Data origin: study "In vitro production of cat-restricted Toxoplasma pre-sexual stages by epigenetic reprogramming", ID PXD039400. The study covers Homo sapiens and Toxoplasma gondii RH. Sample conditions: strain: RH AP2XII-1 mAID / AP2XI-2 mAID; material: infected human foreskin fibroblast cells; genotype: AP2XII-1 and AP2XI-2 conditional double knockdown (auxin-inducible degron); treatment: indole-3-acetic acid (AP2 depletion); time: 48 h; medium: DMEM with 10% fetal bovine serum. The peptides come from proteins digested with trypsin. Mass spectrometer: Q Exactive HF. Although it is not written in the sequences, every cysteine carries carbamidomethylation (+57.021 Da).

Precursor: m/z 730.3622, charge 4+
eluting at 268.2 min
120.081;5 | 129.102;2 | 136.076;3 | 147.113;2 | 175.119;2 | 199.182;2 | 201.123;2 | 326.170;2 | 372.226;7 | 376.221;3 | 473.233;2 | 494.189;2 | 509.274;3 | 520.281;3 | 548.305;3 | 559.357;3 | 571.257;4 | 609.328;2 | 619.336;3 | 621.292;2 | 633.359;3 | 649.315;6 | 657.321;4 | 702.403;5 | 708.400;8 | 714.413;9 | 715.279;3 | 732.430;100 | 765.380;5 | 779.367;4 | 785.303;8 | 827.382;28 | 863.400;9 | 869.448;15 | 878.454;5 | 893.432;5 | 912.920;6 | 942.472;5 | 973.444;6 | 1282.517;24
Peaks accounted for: 147.113 (y1), 372.226 (y3), 869.448 (y8), 827.382 (y15^2+), 649.315 (b6), 129.102 (y1-18), 120.081 (Imm-F), 136.076 (Imm-Y)
Sequence: YSGDLIVFSVLAPGCFHDAPNASQPQK, probability 60%
Neutral mass: 2917.420 Da